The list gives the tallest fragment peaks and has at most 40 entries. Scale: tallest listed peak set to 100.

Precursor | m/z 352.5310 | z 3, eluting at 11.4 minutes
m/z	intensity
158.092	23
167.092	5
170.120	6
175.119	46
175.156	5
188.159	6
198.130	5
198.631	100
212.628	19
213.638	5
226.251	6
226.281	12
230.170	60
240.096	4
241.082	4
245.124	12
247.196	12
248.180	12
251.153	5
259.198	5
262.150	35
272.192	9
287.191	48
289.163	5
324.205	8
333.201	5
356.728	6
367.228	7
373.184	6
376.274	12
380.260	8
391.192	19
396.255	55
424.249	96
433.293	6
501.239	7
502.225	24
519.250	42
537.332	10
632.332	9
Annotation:
* 175.119 = y1
* 262.150 = y2
* 391.192 = y3
* 519.250 = y4
* 632.332 = y5
* 287.191 = b1
* 424.249 = b2
* 212.628 = b2++
* 537.332 = b3
* 333.201 = b4++
* 158.092 = y1-NH3
* 245.124 = y2-NH3
* 373.184 = y3-H2O
* 501.239 = y4-H2O
* 502.225 = y4-NH3
* 259.198 = a1
* 396.255 = a2
* 230.170 = whole tag
Plausible peptides: {"(+229.16)-GHIQESR": "99%"}
Modified residues: a TMT 6/10/11-plex tag on the N-terminus; Elemental formula: C41[13C]4H75N14[15N]O14; Precursor error: -1.0 ppm; Explained intensity: 68%; Backbone bonds with an ion: 6 of 6; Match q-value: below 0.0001; Source protein: RNA pseudouridylate synthase domain-containing protein 1 (RPUSD1, Q9UJJ7); Position in protein: 105-111; Observed mass: 1054.571 Da; Stretches of unproven order: none

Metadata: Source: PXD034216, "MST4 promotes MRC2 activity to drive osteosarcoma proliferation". The sample comes from Homo sapiens. The sample: strain: SaOS-2; material: osteosarcoma cells; tmt mix: MST4 overexpression and empty vector control, three replicates each. Proteins were subjected to digestion with trypsin. Spectra were acquired by HCD fragmentation; the instrument was Orbitrap Fusion.